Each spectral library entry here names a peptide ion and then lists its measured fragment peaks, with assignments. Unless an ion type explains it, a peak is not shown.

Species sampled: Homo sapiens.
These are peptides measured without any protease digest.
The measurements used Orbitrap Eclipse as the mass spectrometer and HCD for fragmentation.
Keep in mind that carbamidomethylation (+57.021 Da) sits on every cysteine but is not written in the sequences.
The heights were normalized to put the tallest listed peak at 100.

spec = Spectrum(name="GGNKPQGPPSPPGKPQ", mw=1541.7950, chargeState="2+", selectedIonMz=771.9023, peak_list=[(127.085,4,"internal GP-CO"),(130.049,4,"y1-NH3"),(147.075,19,"y1"),(155.080,6,"internal GP"),(186.122,6,"internal GK"),(195.112,4,"internal PP"),(226.117,45,"y2-H2O"),(227.106,8,"y2-NH3"),(229.096,5,"b3"),(243.146,8,"internal NK"),(244.128,100,"y2"),(283.174,20,"internal PGK"),(339.171,6,"b4-H2O"),(340.162,14,"b4-NH3"),(357.187,6,"b4"),(380.229,66,"internal PPGK"),(436.220,4,"internal PSPPG"),(437.213,5,"b5-NH3"),(454.235,4,"b5"),(509.258,6,"b11(2+)"),(526.297,8,"y5"),(564.287,7,"b6-H2O"),(565.279,4,"b6-NH3"),(582.296,8,"b6"),(623.353,40,"y6"),(639.314,12,"b7"),(698.881,5,"b15(2+)"),(719.354,5,"b8-NH3"),(736.382,4,"b8"),(762.887,6,"precursor-H2O(2+)"),(763.392,10,"precursor-NH3(2+)"),(902.446,9,"b10-H2O"),(904.480,18,"y9"),(920.460,28,"b10"),(943.508,15,"y10-H2O"),(961.507,12,"y10"),(1186.625,40,"y12"),(1299.675,36,"b14")])
Confidence: 0.99

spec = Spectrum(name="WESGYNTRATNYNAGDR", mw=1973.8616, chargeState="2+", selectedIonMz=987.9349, peak_list=[(136.076,44,"immonium Y"),(158.093,19,"y1-NH3"),(159.092,76,"immonium W"),(175.120,100,"y1"),(273.123,9,"y2-NH3"),(278.117,13,"internal YN"),(288.137,11,"a2"),(316.132,18,"b2"),(330.143,8,"y3-NH3"),(347.170,10,"y3"),(401.183,9,"y4-NH3"),(418.207,12,"y4"),(515.223,11,"y5-NH3"),(532.255,11,"y5"),(695.320,12,"y6"),(792.342,10,"y7-NH3"),(809.365,18,"y7"),(821.882,6,"y15-NH3(2+)"),(830.388,55,"y15(2+)"),(910.410,22,"y8"),(964.431,9,"y9-NH3"),(978.944,24,"precursor-H2O(2+)"),(979.438,64,"precursor-NH3(2+)"),(981.445,37,"y9"),(994.443,10,"b8"),(1120.540,10,"y10-NH3"),(1221.577,11,"y11-NH3"),(1280.586,7,"b11"),(1335.615,14,"y12-NH3"),(1555.674,7,"y14-NH3"),(1557.685,9,"b13"),(1642.744,17,"y15-NH3"),(1800.752,31,"b16")])
Confidence: 0.99